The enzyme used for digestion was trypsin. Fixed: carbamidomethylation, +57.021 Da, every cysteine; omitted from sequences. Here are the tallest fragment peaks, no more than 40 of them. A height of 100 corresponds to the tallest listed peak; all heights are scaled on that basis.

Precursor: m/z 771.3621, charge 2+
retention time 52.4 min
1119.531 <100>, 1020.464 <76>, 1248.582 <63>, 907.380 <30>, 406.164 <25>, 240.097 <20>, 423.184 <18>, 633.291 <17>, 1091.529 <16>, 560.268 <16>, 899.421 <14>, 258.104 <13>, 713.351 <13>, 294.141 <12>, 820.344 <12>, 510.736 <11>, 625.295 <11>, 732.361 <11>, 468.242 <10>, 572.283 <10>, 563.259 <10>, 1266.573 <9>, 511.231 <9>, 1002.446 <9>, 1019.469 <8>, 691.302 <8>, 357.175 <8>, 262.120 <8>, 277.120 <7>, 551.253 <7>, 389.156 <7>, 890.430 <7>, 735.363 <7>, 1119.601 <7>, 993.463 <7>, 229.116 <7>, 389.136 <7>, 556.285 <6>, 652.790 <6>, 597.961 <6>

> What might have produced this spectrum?
  EFREEESLVEQF (prob. 0.99)

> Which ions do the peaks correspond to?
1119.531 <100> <b9>, 1020.464 <76> <b8>, 1248.582 <63> <b10>, 907.380 <30> <b7>, 406.164 <25> <y3-NH3>, 240.097 <20> <n/a>, 423.184 <18> <y3>, 633.291 <17> <n/a>, 1091.529 <16> <a9>, 560.268 <16> <b9²⁺>, 899.421 <14> <n/a>, 258.104 <13> <n/a>, 713.351 <13> <n/a>, 294.141 <12> <y2>, 820.344 <12> <b6>, 510.736 <11> <b8²⁺>, 625.295 <11> <n/a>, 732.361 <11> <n/a>, 468.242 <10> <n/a>, 572.283 <10> <n/a>, 563.259 <10> <n/a>, 1266.573 <9> <n/a>, 511.231 <9> <n/a>, 1002.446 <9> <b8-H2O>, 1019.469 <8> <n/a>, 691.302 <8> <b5>, 357.175 <8> <int. VEQ>, 262.120 <8> <n/a>, 277.120 <7> <b2>, 551.253 <7> <n/a>, 389.156 <7> <n/a>, 890.430 <7> <n/a>, 735.363 <7> <n/a>, 1119.601 <7> <n/a>, 993.463 <7> <n/a>, 229.116 <7> <int. VE>, 389.136 <7> <n/a>, 556.285 <6> <n/a>, 652.790 <6> <n/a>, 597.961 <6> <n/a>

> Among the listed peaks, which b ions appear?
b2, b5, b6, b7, b8, b9 and b10.

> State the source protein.
DNA-dependent protein kinase catalytic subunit (PRKDC, P78527), residues 1088 to 1099.

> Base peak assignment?
The identity of the m/z 1119.531 peak is b9: the first 9 residues (EFREEESLV), charge 1+.

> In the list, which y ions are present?
y2 and y3.